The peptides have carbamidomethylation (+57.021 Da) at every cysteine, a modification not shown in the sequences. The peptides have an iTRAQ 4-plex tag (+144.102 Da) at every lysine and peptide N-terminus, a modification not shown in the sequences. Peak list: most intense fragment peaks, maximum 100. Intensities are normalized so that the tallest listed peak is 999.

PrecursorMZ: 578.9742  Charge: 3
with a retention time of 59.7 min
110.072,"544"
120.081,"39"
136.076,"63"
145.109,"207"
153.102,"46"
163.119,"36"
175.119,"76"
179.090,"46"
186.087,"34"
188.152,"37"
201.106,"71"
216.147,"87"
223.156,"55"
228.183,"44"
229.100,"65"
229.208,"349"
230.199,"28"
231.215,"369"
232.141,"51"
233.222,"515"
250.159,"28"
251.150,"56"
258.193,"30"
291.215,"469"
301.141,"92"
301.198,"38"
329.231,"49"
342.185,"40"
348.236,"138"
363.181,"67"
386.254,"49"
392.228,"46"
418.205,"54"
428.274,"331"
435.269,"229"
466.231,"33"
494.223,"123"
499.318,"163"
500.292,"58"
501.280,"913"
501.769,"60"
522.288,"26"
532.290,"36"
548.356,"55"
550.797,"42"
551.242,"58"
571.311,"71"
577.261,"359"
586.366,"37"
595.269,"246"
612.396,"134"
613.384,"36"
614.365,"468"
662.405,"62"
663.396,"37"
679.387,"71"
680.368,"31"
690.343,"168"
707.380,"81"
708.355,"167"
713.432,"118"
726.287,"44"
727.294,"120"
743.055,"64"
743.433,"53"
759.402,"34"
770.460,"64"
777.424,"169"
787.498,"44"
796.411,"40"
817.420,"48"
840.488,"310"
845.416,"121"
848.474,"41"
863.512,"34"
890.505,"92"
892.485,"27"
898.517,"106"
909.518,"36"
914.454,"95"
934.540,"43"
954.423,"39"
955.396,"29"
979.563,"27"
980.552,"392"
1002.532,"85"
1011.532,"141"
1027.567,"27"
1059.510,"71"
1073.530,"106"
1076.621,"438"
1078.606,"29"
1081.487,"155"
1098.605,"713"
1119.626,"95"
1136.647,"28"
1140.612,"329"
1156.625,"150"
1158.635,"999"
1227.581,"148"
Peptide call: SMMTLHIDNLSGK, probability 99%
PTMs: only the fixed ones
Monoisotopic mass: 1733.9048 Da
Share of listed intensity explained: 26%
Backbone bonds with an ion: 12 of 12
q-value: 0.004
Protein match: Imidazoleglycerol-phosphate dehydratase (hisB, Q5F7D6)
Protein's organism: Neisseria gonorrhoeae
Measured neutral mass: 1733.901 Da
Order not shown by the fragments: none
Ion assignments: 110.072: H immonium; 145.109: intact tag; 232.141: b1; 291.215: y1; 348.236: y2; 363.181: b2; 435.269: y3; 466.231: a3; 494.223: b3; 548.356: y4; 577.261: b4-H2O; 595.269: b4; 662.405: y5; 690.343: b5-H2O; 708.355: b5; 759.402: y6-H2O; 777.424: y6; 817.420: a6; 845.416: b6; 890.505: y7; 1027.567: y8; 1073.530: b8

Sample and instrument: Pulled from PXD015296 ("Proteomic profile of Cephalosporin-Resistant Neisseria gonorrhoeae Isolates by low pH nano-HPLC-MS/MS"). The material is from Neisseria gonorrhoeae. Sample details: material: cells; medium: GC agar; time: 20 h growth; extract: whole-cell lysate, tryptic peptides; itraq channels: reference strain ATCC 49226 (114) and three cephalosporin-resistant clinical isolates (115, 116, 117). Proteins were digested with trypsin. Data acquired on Q Exactive.